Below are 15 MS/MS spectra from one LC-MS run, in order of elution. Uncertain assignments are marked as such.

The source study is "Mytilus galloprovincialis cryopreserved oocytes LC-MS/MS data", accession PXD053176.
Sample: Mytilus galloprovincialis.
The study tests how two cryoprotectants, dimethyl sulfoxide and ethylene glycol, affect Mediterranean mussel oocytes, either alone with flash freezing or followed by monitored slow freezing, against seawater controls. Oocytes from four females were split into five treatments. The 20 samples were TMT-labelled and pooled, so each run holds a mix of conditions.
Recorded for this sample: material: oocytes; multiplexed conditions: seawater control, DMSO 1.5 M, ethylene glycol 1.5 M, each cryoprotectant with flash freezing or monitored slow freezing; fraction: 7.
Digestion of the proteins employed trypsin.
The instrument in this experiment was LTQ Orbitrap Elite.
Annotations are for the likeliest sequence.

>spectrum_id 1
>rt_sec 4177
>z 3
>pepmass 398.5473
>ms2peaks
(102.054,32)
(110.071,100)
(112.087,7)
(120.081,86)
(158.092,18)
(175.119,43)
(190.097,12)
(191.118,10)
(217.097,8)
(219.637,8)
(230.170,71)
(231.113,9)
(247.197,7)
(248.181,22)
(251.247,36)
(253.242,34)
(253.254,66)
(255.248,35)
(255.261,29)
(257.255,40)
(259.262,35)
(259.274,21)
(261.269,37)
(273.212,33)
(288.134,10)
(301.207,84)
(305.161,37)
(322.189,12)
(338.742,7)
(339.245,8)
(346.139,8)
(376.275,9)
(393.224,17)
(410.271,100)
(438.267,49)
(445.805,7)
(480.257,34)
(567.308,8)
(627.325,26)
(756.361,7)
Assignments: 175.119 -> y1, 322.189 -> y2, 393.224 -> y3, 480.257 -> y4, 627.325 -> y5, 756.361 -> y6, 301.207 -> b1, 438.267 -> b2, 219.637 -> b2²⁺, 567.308 -> b3, 158.092 -> y1-NH3, 305.161 -> y2-NH3, 273.212 -> a1, 410.271 -> a2, 102.054 -> imm E, 110.071 -> imm H, 112.087 -> imm R-NH3, 120.081 -> imm F, 230.170 -> cleaved tag
Top candidate: [+229.1629]-AHEFSAFR
Confidence: very high

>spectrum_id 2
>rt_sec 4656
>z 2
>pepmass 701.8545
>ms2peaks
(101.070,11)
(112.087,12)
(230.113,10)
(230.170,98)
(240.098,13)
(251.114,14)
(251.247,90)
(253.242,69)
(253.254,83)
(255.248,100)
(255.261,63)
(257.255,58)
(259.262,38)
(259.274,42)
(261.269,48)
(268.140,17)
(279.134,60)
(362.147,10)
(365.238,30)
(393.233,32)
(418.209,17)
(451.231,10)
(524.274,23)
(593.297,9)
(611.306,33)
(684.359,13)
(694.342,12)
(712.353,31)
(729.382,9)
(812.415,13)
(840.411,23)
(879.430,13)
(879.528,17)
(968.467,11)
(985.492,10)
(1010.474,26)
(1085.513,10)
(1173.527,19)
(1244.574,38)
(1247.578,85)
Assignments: 279.134 -> y2, 879.430 -> y7, 1010.474 -> y8, 393.233 -> b1, 524.274 -> b2, 611.306 -> b3, 712.353 -> b4, 840.411 -> b5, 968.467 -> b6, 418.209 -> y3-NH3, 593.297 -> b3-H2O, 694.342 -> b4-H2O, 365.238 -> a1, 684.359 -> a4, 812.415 -> a5, 101.070 -> imm Q, 112.087 -> imm R-NH3, 230.170 -> cleaved tag
Top candidate: [+229.1629]-YMSTQQRPY
Confidence: very high

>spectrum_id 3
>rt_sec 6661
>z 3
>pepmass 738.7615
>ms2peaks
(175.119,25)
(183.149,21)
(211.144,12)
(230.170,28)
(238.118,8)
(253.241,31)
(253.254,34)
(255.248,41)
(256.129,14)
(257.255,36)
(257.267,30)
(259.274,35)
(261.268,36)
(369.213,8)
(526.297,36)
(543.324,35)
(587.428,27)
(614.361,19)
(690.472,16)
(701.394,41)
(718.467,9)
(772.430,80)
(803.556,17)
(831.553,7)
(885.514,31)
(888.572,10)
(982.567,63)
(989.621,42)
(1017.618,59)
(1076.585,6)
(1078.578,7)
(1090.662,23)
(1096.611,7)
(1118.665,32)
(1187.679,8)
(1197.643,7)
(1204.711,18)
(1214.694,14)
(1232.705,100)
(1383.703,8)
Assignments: 175.119 -> y1, 543.324 -> y5, 614.361 -> y6, 701.394 -> y7, 772.430 -> y8, 885.514 -> y9, 982.567 -> y10, 1096.611 -> y11, 1118.665 -> b8, 526.297 -> y5-NH3, 183.149 -> internal PL-CO, 211.144 -> internal PL, 238.118 -> internal SAP-H2O, 256.129 -> internal SAP, 369.213 -> internal PLAS, 230.170 -> cleaved tag
Top candidate: TFVNVVK[+229.1629]TNPLASAPGTIR
Confidence: very high

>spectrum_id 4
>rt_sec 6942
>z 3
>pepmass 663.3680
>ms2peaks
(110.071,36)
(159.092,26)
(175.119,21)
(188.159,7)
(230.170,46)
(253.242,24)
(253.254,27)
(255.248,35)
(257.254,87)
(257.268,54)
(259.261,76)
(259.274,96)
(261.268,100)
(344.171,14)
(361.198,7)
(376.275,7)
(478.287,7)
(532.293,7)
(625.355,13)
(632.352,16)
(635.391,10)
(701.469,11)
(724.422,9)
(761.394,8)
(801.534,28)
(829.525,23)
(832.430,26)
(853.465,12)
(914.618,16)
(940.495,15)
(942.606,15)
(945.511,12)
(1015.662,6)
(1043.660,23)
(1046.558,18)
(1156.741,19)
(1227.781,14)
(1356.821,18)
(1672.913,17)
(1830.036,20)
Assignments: 376.275 -> y1, 635.391 -> y4, 478.287 -> b2, 625.355 -> b3, 724.422 -> b4, 853.465 -> b5, 940.495 -> b6, 110.071 -> imm H, 230.170 -> cleaved tag
Top candidate: [+229.1629]-TFFVESHYIGTTK[+229.1629]
Confidence: high

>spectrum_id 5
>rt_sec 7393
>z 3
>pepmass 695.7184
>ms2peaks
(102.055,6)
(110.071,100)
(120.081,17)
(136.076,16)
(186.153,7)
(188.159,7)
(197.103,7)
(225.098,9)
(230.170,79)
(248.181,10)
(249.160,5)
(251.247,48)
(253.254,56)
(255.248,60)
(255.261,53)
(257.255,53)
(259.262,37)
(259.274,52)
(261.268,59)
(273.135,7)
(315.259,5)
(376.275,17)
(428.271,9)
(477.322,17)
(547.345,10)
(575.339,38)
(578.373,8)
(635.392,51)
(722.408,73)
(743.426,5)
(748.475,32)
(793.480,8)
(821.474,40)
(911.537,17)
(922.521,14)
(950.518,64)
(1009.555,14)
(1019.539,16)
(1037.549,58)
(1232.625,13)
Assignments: 376.275 -> y1, 477.322 -> y2, 578.373 -> y3, 635.392 -> y4, 748.475 -> y5, 911.537 -> y6, 428.271 -> b2, 575.339 -> b3, 722.408 -> b4, 821.474 -> b5, 950.518 -> b6, 1037.549 -> b7, 1019.539 -> b7-H2O, 547.345 -> a3, 793.480 -> a5, 922.521 -> a6, 1009.555 -> a7, 197.103 -> internal SH-CO, 225.098 -> internal SH, 102.055 -> imm E, 110.071 -> imm H, 120.081 -> imm F, 136.076 -> imm Y, 230.170 -> cleaved tag
Top candidate: [+229.1629]-PTFFVESHYIGTTK[+229.1629]
Confidence: very high

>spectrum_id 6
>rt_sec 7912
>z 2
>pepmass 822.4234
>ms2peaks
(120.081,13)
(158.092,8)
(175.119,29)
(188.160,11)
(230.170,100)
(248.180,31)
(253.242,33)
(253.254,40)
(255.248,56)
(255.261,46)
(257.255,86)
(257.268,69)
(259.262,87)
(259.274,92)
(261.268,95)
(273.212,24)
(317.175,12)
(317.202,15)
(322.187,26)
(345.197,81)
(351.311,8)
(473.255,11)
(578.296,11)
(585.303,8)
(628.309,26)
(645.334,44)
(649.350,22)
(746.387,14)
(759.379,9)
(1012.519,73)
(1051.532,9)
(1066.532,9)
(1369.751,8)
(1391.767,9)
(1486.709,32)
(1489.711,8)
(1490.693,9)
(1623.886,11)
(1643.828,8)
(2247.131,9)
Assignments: 175.119 -> y1, 1066.532 -> y9, 317.202 -> b1, 578.296 -> b4, 746.387 -> b6, 158.092 -> y1-NH3, 473.255 -> b3-H2O, 1643.828 -> prec, 120.081 -> imm F, 230.170 -> cleaved tag
Top candidate: [+229.1629]-SSSSPAWYGFGLR
Confidence: high

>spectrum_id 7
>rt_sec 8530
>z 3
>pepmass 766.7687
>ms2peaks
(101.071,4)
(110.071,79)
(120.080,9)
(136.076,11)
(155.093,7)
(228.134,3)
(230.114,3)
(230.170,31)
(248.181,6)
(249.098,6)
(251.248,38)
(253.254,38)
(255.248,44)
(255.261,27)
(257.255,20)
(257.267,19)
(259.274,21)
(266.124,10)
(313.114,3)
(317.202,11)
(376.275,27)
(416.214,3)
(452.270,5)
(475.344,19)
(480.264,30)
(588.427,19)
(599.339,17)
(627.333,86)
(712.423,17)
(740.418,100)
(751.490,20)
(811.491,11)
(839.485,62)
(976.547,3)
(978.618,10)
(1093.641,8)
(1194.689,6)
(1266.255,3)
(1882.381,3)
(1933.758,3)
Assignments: 376.275 -> y1, 475.344 -> y2, 588.427 -> y3, 751.490 -> y4, 978.618 -> y7, 1093.641 -> y8, 1194.689 -> y9, 317.202 -> b1, 480.264 -> b2, 627.333 -> b3, 740.418 -> b4, 839.485 -> b5, 976.547 -> b6, 452.270 -> a2, 599.339 -> a3, 712.423 -> a4, 811.491 -> a5, 228.134 -> internal GGI, 230.114 -> internal QT, 266.124 -> internal HQ, 101.071 -> imm Q, 110.071 -> imm H, 120.080 -> imm F, 136.076 -> imm Y, 230.170 -> cleaved tag
Top candidate: [+229.1629]-SYFLVHQTN[+0.9840]GGIYLVK[+229.1629]
Confidence: high

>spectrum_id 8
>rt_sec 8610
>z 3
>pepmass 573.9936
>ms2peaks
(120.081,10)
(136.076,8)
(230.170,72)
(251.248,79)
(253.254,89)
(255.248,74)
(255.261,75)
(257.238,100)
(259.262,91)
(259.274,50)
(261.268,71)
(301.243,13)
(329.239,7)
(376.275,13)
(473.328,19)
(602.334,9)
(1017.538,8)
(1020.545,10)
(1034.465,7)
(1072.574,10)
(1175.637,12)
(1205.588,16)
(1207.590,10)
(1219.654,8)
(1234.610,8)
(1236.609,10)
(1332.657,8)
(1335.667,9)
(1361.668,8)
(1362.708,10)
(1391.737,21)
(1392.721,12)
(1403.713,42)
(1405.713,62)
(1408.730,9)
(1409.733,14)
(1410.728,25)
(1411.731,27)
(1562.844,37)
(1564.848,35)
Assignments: no assignments
Top candidate: none found

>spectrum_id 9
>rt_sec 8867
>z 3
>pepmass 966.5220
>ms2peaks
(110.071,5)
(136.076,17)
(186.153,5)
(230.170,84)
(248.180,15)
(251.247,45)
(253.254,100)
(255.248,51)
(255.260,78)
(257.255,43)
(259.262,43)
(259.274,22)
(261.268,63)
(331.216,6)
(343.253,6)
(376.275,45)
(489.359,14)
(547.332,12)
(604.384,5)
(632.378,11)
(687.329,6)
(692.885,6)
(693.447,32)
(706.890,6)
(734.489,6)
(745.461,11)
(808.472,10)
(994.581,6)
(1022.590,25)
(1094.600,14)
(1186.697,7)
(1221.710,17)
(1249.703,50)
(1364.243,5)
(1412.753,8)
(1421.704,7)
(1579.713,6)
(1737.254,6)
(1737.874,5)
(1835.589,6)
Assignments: 376.275 -> y1, 489.359 -> y2, 693.447 -> y4, 808.472 -> y5, 1094.600 -> y8, 734.489 -> b2, 1022.590 -> b4, 1249.703 -> b6, 1412.753 -> b7, 706.890 -> b7²⁺, 994.581 -> a4, 1221.710 -> a6, 136.076 -> imm Y, 230.170 -> cleaved tag
Top candidate: [+229.1629]-FK[+229.1629]QC[+57.0215]VQYYLN[+0.9840]GTQDGFLK[+229.1629]
Confidence: high

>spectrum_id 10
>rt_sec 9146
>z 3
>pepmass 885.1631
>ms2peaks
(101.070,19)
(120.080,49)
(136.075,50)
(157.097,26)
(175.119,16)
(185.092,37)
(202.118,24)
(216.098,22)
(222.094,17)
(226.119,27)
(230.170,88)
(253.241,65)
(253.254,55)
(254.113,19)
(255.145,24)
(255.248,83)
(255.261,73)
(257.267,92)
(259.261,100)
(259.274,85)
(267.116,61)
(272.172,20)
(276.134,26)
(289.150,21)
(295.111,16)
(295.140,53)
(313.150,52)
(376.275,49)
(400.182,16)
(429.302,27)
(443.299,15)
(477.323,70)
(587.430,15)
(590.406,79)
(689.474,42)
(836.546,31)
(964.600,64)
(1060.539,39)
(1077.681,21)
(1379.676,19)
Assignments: 175.119 -> y1, 272.172 -> y2, 1060.539 -> y9, 587.430 -> b1, 443.299 -> b5²⁺, 255.145 -> y2-NH3, 101.070 -> imm Q, 120.080 -> imm F, 136.075 -> imm Y, 230.170 -> cleaved tag
Top candidate: [+229.1629]-K[+229.1629]LGGALEFGYVSSPQEFIPR
Confidence: high

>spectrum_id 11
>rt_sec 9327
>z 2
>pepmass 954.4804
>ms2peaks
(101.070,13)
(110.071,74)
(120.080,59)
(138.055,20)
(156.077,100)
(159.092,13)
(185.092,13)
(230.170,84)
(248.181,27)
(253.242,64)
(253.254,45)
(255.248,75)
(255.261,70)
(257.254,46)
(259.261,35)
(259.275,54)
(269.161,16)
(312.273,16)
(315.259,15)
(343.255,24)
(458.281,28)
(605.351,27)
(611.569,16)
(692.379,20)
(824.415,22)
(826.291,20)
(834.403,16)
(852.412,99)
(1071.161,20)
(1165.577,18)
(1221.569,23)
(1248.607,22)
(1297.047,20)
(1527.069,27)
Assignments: 156.077 -> y1, 269.161 -> y2, 343.255 -> b1, 458.281 -> b2, 605.351 -> b3, 692.379 -> b4, 852.412 -> b5, 1221.569 -> b9, 834.403 -> b5-H2O, 315.259 -> a1, 824.415 -> a5, 185.092 -> internal PS, 101.070 -> imm Q, 110.071 -> imm H, 120.080 -> imm F, 230.170 -> cleaved tag
Top candidate: [+229.1629]-IDFSC[+57.0215]PSGQAISFIH
Confidence: very high

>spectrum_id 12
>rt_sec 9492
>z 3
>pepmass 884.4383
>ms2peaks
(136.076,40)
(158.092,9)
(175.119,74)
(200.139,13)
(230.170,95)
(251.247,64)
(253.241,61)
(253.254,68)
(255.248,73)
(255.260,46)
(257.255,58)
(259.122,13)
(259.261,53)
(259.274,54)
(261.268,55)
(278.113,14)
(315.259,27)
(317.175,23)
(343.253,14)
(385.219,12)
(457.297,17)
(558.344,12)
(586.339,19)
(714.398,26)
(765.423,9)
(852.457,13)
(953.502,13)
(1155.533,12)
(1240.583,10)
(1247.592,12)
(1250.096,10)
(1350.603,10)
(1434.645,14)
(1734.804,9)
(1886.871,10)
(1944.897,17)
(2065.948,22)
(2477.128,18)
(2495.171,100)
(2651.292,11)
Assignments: no assignments
Top candidate: no peptide assigned

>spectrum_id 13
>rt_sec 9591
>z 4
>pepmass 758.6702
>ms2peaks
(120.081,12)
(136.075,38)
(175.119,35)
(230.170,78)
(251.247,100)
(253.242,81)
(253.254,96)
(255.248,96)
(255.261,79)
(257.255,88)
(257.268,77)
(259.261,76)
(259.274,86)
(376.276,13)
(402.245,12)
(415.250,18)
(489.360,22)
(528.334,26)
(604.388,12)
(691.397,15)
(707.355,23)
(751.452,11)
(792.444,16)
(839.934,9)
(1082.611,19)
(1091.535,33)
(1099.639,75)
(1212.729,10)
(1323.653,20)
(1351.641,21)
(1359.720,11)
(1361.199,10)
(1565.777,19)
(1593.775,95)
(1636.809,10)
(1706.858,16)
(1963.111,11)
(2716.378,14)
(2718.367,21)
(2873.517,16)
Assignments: 175.119 -> y1, 402.245 -> y3, 1099.639 -> y7, 1212.729 -> y8, 1963.111 -> y14, 415.250 -> b2, 528.334 -> b3, 691.397 -> b4, 792.444 -> b5, 1593.775 -> b11, 1706.858 -> b12, 1082.611 -> y7-NH3, 1565.777 -> a11, 136.075 -> imm Y, 230.170 -> cleaved tag
Top candidate: [+229.1629]-GQLYTYNPYIEIIIPNK[+229.1629]ENIR + a sodium ion in place of a proton (+21.982 Da) (site open)
Confidence: high

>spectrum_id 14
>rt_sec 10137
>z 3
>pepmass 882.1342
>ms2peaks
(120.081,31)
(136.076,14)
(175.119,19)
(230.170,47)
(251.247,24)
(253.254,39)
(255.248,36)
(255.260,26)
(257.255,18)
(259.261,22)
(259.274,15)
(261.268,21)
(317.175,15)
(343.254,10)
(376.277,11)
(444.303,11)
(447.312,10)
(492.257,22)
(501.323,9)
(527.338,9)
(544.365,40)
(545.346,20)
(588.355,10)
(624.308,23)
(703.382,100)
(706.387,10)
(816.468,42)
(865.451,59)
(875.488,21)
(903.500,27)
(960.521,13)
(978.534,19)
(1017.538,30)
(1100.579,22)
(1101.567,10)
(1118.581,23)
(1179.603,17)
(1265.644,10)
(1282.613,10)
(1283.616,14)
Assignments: 175.119 -> y1, 624.308 -> y6, 865.451 -> y9, 978.534 -> y10, 1179.603 -> y12, 343.254 -> b1, 501.323 -> b3, 588.355 -> b4, 703.382 -> b5, 816.468 -> b6, 903.500 -> b7, 960.521 -> b8, 1017.538 -> b9, 1118.581 -> b10, 1265.644 -> b11, 492.257 -> y4-H2O, 1100.579 -> b10-H2O, 120.081 -> imm F, 136.076 -> imm Y, 230.170 -> cleaved tag
Top candidate: [+229.1629]-LGTSDLSGGTFSLSNIGAIGGTYAR
Confidence: very high

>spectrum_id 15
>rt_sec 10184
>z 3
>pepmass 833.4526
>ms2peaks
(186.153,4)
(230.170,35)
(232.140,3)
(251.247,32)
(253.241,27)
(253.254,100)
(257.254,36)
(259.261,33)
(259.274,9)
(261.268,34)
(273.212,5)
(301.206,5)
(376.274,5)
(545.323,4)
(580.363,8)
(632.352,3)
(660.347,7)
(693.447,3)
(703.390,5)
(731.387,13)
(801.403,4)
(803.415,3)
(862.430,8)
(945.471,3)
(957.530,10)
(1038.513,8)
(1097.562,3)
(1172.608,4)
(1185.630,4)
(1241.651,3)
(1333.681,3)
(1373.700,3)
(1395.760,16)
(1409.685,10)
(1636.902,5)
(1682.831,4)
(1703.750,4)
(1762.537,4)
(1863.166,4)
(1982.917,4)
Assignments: 376.274 -> y1, 580.363 -> y3, 693.447 -> y4, 1185.630 -> y8, 1395.760 -> y10, 1636.902 -> y12, 301.206 -> b1, 660.347 -> b6, 731.387 -> b7, 862.430 -> b8, 273.212 -> a1, 632.352 -> a6, 703.390 -> a7, 230.170 -> cleaved tag
Top candidate: [+229.1629]-AGGSASAMLQPLLDNQIGFK[+229.1629], carrying a sodium ion in place of a proton (+21.982 Da) at an undetermined site
Confidence: low